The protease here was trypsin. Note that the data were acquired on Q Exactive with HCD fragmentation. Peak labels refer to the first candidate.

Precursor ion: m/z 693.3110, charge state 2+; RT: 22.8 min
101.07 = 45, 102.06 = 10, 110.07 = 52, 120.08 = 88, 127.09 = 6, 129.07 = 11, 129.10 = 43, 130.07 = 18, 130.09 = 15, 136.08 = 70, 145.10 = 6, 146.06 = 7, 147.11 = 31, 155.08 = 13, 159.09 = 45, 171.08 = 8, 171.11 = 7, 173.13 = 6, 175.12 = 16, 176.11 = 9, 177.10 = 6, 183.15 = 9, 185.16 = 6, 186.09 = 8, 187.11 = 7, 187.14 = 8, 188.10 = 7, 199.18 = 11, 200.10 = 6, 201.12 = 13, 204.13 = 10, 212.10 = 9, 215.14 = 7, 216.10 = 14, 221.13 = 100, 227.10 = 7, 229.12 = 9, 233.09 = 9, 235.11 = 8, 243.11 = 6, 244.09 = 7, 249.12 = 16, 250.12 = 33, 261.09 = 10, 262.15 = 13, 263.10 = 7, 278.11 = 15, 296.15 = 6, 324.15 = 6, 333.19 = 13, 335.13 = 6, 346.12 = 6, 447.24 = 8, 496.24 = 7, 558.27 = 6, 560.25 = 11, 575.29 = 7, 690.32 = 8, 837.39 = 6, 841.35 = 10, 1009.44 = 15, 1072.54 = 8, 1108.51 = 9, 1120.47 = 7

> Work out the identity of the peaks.
ion	m/z
y1	147.11
y2	333.19
y3	447.24
y4	575.29
y5	690.32
y6	837.39
y8	1009.44
b2	249.12
y1-H2O	129.10
y1-NH3	130.09
y4-NH3	558.27
y9-NH3	1120.47
y9-H2O++	560.25
a2	221.13
imm(Q)	101.07
imm(F)	120.08
imm(W)	159.09

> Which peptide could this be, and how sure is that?
TFQGDFDQNWK [0.99]